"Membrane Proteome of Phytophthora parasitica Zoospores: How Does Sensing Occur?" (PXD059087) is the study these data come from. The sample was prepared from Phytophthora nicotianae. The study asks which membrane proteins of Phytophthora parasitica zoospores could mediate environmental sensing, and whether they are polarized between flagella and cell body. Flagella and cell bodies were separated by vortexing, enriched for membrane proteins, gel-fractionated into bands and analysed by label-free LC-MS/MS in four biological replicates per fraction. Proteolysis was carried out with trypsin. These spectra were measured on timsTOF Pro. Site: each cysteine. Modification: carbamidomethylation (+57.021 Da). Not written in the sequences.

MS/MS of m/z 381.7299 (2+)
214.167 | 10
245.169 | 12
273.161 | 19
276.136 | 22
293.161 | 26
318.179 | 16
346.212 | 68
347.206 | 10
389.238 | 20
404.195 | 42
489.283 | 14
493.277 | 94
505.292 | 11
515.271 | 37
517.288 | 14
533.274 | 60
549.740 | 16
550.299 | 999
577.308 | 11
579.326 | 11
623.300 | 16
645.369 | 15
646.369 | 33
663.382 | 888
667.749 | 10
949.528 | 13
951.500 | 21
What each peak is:
346.212: y3 +AQK
493.277: y4 +F
550.299: y5 +G
663.382: y6 +L
533.274: y5-NH3
276.136: internal-GFA
318.179: internal-LGF
404.195: internal-GFAQ
First choice: VLGFAQK (confident)
Mods: none | Chemical formula: C36H59N9O9 | Error: +2.2 ppm | Matched intensity: 87% | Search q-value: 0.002 | Residues whose order the peaks leave open: A5-K7